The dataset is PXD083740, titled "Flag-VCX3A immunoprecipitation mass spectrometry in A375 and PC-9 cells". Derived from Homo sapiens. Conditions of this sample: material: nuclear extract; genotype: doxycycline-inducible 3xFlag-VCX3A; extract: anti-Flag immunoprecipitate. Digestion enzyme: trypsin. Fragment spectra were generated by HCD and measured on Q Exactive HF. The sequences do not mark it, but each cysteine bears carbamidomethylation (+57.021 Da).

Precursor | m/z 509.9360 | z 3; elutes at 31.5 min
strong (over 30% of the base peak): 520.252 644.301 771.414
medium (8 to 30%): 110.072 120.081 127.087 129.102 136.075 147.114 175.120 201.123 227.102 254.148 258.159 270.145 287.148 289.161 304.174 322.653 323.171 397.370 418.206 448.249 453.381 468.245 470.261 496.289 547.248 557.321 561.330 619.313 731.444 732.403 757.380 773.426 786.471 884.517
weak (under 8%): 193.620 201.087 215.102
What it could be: {"FRPGVVDLPEENR": "99%"}
Calculated monoisotopic mass: 1526.7841 Da | Intensity explained: 55% | Bond coverage: 8 of 12 | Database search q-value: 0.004 | Protein: Double-strand-break repair protein rad21 homolog (RAD21, O60216) | Protein positions: 89-101 | Species: Homo sapiens | Observed mass: 1526.786 Da | Termini: one end was not made by the enzyme | Order not fixed by the main ion series: F1-R2, P3-V5, V6-D7
Fragment annotation:
  120.081 imm. F
  175.120 y1
  215.102 internal-VD
  227.102 internal-PE
  254.148 internal-PGV
  287.148 b2-NH3
  289.161 y2
  304.174 b2
  322.653 y5²⁺
  418.206 y3
  468.245 internal-PGVVD
  547.248 y4
  557.321 b5
  644.301 y5
  757.380 y6
  771.414 b7